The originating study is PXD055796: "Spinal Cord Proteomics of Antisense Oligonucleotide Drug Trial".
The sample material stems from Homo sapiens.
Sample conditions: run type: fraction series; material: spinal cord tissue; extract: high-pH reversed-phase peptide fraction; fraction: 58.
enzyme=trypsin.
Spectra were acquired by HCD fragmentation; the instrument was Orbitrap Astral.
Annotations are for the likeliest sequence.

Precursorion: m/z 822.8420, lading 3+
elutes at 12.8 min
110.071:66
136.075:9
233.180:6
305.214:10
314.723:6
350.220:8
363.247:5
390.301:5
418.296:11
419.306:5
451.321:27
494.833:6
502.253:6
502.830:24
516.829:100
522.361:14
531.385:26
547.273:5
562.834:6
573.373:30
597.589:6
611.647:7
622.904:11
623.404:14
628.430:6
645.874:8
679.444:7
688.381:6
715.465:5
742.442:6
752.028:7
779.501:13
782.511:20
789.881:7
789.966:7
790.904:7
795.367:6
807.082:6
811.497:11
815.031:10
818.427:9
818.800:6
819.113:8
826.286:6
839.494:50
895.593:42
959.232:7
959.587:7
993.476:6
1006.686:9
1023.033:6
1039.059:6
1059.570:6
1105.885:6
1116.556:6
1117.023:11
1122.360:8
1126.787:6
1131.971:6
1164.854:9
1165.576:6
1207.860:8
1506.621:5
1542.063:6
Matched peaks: 451.321 y(1) +K(tmtpro); 522.361 y(2) +A; 742.442 y(4) +GY; 839.494 y(5) +P; 418.296 b(1) +(tmtpro)-L; 531.385 b(2) +L; 628.430 b(3) +P; 782.511 b(5) +PG; 895.593 b(6) +I; 516.829 b(7) 2+ +H; 573.373 b(8) 2+ +I; 622.904 b(9) 2+ +V; 679.444 b(10) 2+ +I; 390.301 a(1); 350.220 internal HIV; 110.071 Imm-H; 136.075 Imm-Y; 305.214 whole tag; 623.404 b(9) 2+ isotope
Assignment: (tmtpro)-LLPPGIHIVIAQAPGYAK(tmtpro) [0.99]
Mass error: +0.9 ppm | Matched intensity: 58% | Backbone bonds with an ion: 13 of 17 | Organism: Homo sapiens | Neutral mass: 2465.504 Da